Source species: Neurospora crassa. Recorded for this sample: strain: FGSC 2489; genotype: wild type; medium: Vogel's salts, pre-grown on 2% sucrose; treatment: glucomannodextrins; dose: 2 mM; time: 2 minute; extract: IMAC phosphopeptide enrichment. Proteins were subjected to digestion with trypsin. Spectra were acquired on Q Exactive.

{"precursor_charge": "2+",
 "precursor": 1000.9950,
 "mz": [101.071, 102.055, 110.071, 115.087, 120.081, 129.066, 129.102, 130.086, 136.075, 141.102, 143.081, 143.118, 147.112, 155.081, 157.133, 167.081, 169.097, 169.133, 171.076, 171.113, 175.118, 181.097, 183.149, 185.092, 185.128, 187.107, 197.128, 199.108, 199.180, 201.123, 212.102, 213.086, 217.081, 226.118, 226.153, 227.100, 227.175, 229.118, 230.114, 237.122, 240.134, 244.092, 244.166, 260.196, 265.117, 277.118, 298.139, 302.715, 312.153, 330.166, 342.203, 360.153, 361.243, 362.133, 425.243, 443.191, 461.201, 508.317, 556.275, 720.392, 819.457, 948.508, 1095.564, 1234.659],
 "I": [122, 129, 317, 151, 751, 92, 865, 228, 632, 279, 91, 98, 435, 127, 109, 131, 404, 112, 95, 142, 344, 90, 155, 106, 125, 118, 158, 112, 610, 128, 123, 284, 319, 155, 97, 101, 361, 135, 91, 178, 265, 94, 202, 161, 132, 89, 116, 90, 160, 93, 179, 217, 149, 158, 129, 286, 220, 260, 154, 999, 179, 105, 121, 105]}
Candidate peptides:
  LLDTYGNEFEVPDFTIK | 0.99
Elemental formula: C93H137N19O30; Theoretical neutral mass: 1999.9779 Da; Matched intensity: 51%; Neutral mass: 1999.975 Da; Residues whose order the peaks leave open: T4-E8, P12-D13
Peak labels: y1 at 147.112, y2 at 260.196, y3 at 361.243, y4 at 508.317, y6 at 720.392, y7 at 819.457, y8 at 948.508, y9 at 1095.564, b2 at 227.175, b3 at 342.203, y1-H2O at 129.102, y1-NH3 at 130.086, b4-H2O at 425.243, a2 at 199.180, internal-VPD at 312.153, internal-LDT at 330.166, internal-PDF at 360.153, internal-PDFT at 461.201, immonium E at 102.055, immonium F at 120.081, immonium Y at 136.075